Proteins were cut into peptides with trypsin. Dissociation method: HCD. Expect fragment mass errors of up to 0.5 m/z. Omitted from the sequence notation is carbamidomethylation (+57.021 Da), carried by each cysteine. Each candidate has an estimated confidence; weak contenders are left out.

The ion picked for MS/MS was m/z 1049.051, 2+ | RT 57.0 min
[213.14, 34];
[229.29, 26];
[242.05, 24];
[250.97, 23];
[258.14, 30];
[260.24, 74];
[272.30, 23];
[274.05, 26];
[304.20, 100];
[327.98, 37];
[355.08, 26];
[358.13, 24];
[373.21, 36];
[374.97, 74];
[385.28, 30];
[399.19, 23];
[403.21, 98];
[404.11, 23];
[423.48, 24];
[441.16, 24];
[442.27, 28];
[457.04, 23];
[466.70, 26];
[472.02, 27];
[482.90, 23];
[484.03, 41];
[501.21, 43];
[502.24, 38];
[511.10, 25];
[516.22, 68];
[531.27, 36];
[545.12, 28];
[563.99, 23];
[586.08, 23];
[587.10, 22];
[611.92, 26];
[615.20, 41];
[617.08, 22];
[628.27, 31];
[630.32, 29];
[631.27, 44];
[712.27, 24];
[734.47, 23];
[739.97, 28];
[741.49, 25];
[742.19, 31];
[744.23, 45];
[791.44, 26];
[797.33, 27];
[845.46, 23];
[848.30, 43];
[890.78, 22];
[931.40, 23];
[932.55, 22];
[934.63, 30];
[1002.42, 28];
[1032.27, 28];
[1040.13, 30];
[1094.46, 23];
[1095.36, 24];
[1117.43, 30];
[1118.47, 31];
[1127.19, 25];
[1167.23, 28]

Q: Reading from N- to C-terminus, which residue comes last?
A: Lysine, K.

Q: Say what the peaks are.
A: y2 +LK 260.24 | y3 +I 373.21 | y4 +Q 501.21 | y5 +E 630.32 | y8 +STL 931.40 | y9 +A 1002.42 | y10 +D 1117.43 | y11(2+) +H 628.27 | y13(2+) +EV 742.19 | y14(2+) +V 791.44 | y15(2+) +L 848.30 | b3 +GMD 304.20 | b4 +V 403.21 | b5 +L 516.22 | b6 +V 615.20 | b7 +E 744.23 | b10 +VHD 1095.36 | b14(2+) 734.47 | y2-H2O 242.05 | precursor-H2O(2+) 1040.13 | b4 M+1 404.11

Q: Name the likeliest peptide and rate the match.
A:
- GMDVLVEVHDASTLEQILK, 0.99